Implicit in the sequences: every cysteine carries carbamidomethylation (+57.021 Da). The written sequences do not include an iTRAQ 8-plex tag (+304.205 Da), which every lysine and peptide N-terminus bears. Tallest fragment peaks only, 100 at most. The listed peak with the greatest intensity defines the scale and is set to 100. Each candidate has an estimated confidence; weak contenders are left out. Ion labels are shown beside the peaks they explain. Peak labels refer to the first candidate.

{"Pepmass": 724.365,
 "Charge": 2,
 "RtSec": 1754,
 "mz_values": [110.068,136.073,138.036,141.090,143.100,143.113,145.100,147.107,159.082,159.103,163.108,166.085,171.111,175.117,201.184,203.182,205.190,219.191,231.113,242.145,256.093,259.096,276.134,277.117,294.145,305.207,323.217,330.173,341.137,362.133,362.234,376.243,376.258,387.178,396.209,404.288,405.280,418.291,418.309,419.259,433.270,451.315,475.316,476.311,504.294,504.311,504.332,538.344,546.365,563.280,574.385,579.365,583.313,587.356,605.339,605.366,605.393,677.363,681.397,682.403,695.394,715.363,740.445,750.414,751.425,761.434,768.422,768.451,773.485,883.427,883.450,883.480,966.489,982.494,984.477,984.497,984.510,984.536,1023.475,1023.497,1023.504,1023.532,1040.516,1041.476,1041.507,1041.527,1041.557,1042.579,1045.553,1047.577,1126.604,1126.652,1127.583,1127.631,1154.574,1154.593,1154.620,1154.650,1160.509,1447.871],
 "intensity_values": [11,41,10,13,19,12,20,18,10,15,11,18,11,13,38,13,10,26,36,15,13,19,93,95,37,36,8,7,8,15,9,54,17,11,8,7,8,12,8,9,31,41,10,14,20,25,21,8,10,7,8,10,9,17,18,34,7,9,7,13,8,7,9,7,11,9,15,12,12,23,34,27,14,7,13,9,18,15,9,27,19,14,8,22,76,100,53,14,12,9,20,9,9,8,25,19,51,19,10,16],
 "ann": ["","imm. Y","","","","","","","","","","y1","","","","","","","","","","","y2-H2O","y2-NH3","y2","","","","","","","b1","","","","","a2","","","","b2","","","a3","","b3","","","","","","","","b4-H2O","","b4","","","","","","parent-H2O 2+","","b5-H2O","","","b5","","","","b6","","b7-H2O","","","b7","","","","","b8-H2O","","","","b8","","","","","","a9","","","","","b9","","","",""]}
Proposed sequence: AGATYDTGIQF, firm, 99%
Modified residues: only the fixed ones
Theoretical neutral mass: 1446.7298 Da
Share of listed intensity explained: 35%
Precursor neutral mass: 1446.715 Da
Residues the ladder does not order: none

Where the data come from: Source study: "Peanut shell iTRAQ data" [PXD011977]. The sample derives from Arachis hypogaea. Recorded for this sample: run type: fraction series; material: shell; extract: high-pH reversed-phase peptide fraction; itraq channels: mixed treatment conditions. The protease here was trypsin. The experiment used TripleTOF 5600 as its mass spectrometer.